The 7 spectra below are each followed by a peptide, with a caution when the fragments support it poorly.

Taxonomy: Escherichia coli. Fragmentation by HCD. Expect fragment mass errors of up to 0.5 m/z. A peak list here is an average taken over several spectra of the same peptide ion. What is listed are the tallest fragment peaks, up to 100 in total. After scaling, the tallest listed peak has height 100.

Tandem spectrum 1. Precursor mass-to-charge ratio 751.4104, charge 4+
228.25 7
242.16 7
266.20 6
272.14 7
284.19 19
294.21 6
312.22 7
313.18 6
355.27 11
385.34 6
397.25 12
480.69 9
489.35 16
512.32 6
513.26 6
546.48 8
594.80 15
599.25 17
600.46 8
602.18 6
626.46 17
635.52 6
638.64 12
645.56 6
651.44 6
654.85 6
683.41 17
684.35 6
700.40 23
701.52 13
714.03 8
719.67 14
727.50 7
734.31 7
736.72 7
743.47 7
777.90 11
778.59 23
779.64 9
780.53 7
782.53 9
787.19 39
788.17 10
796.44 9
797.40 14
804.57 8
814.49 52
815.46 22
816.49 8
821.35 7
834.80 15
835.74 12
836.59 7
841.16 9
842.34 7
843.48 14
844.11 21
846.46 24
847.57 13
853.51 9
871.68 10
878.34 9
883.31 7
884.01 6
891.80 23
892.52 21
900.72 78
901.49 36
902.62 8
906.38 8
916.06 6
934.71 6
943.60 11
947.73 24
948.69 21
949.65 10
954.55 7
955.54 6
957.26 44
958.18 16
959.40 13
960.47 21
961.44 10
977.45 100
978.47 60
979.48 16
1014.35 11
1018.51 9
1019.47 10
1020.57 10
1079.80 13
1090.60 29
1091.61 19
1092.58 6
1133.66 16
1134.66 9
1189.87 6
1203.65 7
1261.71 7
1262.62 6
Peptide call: KLLAEAGYTADKPLTINLLYNTSDLHK
Confidence: 0.99
Mods: none
Assignments: b2+ at 242.16; y2-H2O+ at 266.20; y2+ at 284.19; b3+ at 355.27; y3+ at 397.25; y8++ at 489.35; y4+ at 512.32; y5+ at 599.25; b6+ at 626.46; b7+ at 683.41; b7+ isotope at 684.35; y6+ at 700.40; y6+ isotope at 701.52; b14-H2O++ at 727.50; b15++ at 787.19; y7-H2O+ at 796.44; y7-NH3+ at 797.40; y7+ at 814.49; y7+ isotope at 815.46; b16++ at 843.48; b8+ at 846.46; b8+ isotope at 847.57; y15++ at 871.68; b17++ at 900.72; b18++ at 957.26; y8-NH3+ at 960.47; y8-NH3+ isotope at 961.44; y8+ at 977.45; y8+ isotope at 978.47; b10+ at 1018.51; y9+ at 1090.60; y9+ isotope at 1091.61; b11+ at 1133.66; b11+ isotope at 1134.66; y10+ at 1203.65; b12+ at 1261.71; b12+ isotope at 1262.62

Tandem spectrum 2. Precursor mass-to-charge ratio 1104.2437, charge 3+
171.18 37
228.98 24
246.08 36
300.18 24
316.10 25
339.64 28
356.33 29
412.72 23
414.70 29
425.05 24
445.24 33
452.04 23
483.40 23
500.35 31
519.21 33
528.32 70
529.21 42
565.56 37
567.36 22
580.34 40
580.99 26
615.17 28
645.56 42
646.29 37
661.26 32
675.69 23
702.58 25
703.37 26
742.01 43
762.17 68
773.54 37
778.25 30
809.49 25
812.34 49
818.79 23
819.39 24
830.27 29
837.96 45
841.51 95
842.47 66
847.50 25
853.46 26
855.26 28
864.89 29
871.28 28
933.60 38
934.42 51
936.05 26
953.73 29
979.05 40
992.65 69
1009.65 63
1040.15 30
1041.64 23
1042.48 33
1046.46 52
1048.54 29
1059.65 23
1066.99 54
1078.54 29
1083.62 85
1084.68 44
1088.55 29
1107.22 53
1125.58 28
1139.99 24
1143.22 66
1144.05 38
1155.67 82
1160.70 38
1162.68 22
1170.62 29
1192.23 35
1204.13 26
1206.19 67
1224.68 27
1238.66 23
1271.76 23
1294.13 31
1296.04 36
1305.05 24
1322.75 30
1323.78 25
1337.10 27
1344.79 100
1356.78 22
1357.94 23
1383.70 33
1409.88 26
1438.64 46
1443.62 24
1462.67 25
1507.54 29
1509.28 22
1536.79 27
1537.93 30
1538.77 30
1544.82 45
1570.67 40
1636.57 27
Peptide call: GIEEVGPNNVPYIVATITSN[Deamidated]SAGGQPVSLANLK
Confidence: 0.50
Lower-ranked matches: GIEEVGPNNVPYIVATITSNSAGGQPVSLAN[Deamidated]LK (0.40)
The site of the modification is ambiguous.
Assignments under the best match: b2+ at 171.18; b3+ at 300.18; y4+ at 445.24; b5+ at 528.32; b6-H2O+ at 567.36; y6+ at 645.56; y8+ at 841.51; y8+ isotope at 842.47; b18++ at 934.42; y11+ at 1083.62; y11+ isotope at 1084.68; b11-H2O+ at 1088.55; b23++ at 1143.22; b24-H2O++ at 1162.68; y13-NH3+ at 1224.68; y14+ at 1356.78; y14+ isotope at 1357.94; y16+ at 1544.82; y31++ at 1570.67

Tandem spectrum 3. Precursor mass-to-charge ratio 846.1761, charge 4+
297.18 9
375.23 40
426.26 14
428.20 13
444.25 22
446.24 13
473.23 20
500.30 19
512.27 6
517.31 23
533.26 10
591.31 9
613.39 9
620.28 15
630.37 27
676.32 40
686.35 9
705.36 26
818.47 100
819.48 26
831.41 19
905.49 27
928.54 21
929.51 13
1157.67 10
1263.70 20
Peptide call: GTGTESGIQPQYGVPYGVTLNPFLSPFGLPC[Carbamidomethyl]K
Confidence: 0.60
Assignments: b5-H2O+ at 428.20; b5+ at 446.24; y4-NH3+ at 500.30; y4+ at 517.31; b6+ at 533.26; b8-NH3+ at 686.35; y7+ at 818.47; y7+ isotope at 819.48; b9+ at 831.41; y8+ at 905.49; b10+ at 928.54; b10+ isotope at 929.51

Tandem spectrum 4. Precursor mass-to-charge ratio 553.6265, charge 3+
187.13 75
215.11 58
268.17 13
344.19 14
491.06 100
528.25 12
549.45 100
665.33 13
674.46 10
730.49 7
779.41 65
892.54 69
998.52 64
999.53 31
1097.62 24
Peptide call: EALTFVQNYHPALR
Confidence: 0.60
Assignments: y9++ at 549.45; y11-NH3++ at 665.33; y8+ at 998.52; y8+ isotope at 999.53; y9+ at 1097.62

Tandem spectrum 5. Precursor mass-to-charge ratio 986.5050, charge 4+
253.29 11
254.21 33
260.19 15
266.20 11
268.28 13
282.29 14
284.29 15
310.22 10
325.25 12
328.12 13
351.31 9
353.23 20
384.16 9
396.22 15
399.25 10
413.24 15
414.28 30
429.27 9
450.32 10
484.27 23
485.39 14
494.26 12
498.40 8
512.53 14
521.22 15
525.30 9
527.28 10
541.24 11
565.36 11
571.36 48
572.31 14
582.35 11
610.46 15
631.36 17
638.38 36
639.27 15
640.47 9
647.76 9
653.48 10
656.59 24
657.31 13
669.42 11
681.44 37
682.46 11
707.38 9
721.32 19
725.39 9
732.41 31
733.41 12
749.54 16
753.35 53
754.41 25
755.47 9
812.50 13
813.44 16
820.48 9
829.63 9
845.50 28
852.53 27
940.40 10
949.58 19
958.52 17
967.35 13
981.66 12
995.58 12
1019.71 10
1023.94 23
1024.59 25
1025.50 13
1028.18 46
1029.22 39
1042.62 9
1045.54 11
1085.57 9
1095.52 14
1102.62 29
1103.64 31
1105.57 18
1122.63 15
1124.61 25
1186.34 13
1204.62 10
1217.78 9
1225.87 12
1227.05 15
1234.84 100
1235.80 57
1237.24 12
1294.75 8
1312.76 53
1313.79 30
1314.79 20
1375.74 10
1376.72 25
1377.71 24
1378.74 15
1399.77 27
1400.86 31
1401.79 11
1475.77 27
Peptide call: GVPVPPGC[Carbamidomethyl]LIDVN[Deamidated]GVPTTNPAVMQESPLGSLLTFAEHK
Confidence: 0.80
Lower-ranked matches: GVPVPPGC[Carbamidomethyl]LIDVNGVPTTN[Deamidated]PAVMQESPLGSLLTFAEHK (0.15)
The site of the modification is ambiguous.
Assignments under the best match: b3+ at 254.21; y2-H2O+ at 266.20; y2+ at 284.29; a4+ at 325.25; b4+ at 353.23; y3-NH3+ at 396.22; y3+ at 413.24; b5+ at 450.32; y4+ at 484.27; y5+ at 631.36; y6+ at 732.41; y6+ isotope at 733.41; y7+ at 845.50; y8+ at 958.52; y19++ at 1028.18; y9+ at 1045.54; y10+ at 1102.62; b11+ at 1105.57; y22++ at 1186.34; b12+ at 1204.62; y23++ at 1234.84; y12-H2O+ at 1294.75; y12+ at 1312.76; y12+ isotope at 1313.79; b14+ at 1376.72; b14+ isotope at 1377.71; y13+ at 1399.77; b15+ at 1475.77

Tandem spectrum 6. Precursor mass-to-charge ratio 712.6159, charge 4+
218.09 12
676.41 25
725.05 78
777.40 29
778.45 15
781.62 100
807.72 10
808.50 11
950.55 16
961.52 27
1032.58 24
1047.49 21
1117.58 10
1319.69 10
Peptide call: AAAIGIAMGSGTDVALETADAALTHNHLR
Confidence: 0.90
Mods: none
Assignments: y5+ at 676.41; y13++ at 725.05; y6+ at 777.40; y6+ isotope at 778.45; y14++ at 781.62; y8+ at 961.52; y9+ at 1032.58; y12+ at 1319.69

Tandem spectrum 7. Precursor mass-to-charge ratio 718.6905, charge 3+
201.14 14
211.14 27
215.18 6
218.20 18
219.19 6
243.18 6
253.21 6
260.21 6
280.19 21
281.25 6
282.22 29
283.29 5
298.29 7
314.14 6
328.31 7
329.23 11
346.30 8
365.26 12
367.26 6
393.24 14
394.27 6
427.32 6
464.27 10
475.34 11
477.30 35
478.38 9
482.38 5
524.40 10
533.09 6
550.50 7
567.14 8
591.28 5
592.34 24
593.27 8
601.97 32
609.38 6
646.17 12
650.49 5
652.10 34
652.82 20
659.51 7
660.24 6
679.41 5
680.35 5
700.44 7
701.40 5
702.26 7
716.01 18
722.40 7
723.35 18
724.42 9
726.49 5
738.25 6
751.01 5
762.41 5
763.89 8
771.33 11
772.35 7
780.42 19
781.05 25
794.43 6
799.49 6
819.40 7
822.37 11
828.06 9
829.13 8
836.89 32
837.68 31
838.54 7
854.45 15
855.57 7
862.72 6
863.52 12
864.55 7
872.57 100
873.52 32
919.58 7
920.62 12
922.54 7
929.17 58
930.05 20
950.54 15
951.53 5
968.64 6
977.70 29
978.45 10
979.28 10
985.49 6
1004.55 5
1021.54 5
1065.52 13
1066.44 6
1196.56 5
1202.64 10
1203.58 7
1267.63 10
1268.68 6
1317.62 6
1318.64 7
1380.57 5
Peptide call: EAPLAIELDHDKVMN[Deamidated]MQAK
Confidence: 0.99
Mods: deamidation on N15
Assignments: b2+ at 201.14; y2+ at 218.20; b3-H2O+ at 280.19; y3-NH3+ at 329.23; y3+ at 346.30; b4-H2O+ at 393.24; b5-H2O+ at 464.27; y4+ at 477.30; y4+ isotope at 478.38; b5+ at 482.38; y9-H2O++ at 524.40; y5+ at 592.34; y5+ isotope at 593.27; y10++ at 601.97; y17+++ at 652.10; y11++ at 659.51; y12++ at 716.01; y6+ at 723.35; y13++ at 780.42; y7+ at 822.37; y14-H2O++ at 828.06; y14++ at 836.89; y15-H2O++ at 863.52; y15++ at 872.57; y16++ at 929.17; y8+ at 950.54; y8+ isotope at 951.53; y17++ at 977.70; y9+ at 1065.52; y9+ isotope at 1066.44; y10+ at 1202.64; y10+ isotope at 1203.58; y11+ at 1317.62